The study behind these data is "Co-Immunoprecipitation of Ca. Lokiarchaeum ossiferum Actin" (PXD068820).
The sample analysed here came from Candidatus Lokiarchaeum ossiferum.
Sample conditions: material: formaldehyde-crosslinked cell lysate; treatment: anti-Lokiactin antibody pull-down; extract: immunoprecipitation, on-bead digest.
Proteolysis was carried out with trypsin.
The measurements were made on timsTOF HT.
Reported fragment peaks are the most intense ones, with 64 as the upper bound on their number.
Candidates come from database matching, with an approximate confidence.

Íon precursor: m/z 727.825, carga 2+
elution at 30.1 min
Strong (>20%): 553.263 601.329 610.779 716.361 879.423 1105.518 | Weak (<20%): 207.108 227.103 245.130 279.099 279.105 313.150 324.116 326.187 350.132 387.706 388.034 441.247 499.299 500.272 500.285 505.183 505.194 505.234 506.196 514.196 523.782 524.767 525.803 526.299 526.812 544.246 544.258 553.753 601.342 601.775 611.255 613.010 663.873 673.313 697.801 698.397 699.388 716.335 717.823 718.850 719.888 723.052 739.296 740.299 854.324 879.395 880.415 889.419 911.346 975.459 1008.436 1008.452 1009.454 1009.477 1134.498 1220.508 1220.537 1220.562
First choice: AYDPEYDTPVER
Confidence in the match: 99%
Share of listed intensity explained: 64%
Bond coverage: 7 of 11
From protein: Sulfide dehydrogenase subunit alpha (NEF87_003529, A0ABY6HUQ2)
Location: 275-286
Observed mass: 1453.635 Da
Order not shown by the fragments: A1-Y2, P9-R12
Matched peaks: internal-PE 227.103; internal-YD 279.099; b3 350.132; y4 500.285; internal-YDPE 505.194; y9-H2O(2+) 544.258; y9(2+) 553.263; y5 601.329; y10-H2O(2+) 601.775; y10(2+) 610.779; y6 716.361; b6 739.296; b7 854.324; y7 879.423; y8 1008.452; y9 1105.518; y10 1220.537